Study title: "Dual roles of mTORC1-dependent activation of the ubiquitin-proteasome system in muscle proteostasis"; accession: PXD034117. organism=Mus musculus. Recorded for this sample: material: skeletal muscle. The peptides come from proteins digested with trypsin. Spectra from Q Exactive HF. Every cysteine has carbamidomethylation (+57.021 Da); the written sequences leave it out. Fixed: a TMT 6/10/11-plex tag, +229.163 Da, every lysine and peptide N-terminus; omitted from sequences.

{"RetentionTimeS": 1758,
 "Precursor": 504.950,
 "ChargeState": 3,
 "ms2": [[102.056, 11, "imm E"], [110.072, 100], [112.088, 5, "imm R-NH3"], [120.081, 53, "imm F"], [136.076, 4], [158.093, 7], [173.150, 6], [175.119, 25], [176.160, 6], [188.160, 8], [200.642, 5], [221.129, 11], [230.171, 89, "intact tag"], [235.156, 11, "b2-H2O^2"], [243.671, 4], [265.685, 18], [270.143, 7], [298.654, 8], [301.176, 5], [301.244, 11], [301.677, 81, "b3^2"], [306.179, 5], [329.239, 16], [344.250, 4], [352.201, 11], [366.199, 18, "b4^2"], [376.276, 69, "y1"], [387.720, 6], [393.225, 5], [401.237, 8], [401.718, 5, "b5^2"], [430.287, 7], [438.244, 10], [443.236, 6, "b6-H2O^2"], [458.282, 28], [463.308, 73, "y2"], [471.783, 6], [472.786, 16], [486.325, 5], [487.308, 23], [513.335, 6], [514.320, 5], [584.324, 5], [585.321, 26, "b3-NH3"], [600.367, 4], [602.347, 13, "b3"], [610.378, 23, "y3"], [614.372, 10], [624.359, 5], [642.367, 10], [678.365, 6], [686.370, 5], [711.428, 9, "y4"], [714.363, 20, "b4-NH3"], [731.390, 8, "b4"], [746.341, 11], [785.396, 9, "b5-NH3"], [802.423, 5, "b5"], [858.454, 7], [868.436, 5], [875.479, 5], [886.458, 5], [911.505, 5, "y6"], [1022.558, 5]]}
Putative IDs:
1. RTDEATFSK (0.90)
Modifications: only the fixed ones
Monoisotopic mass: 1511.8350 Da
Explained intensity: 54%
Bond coverage: 6 of 8
Taxon: Mus musculus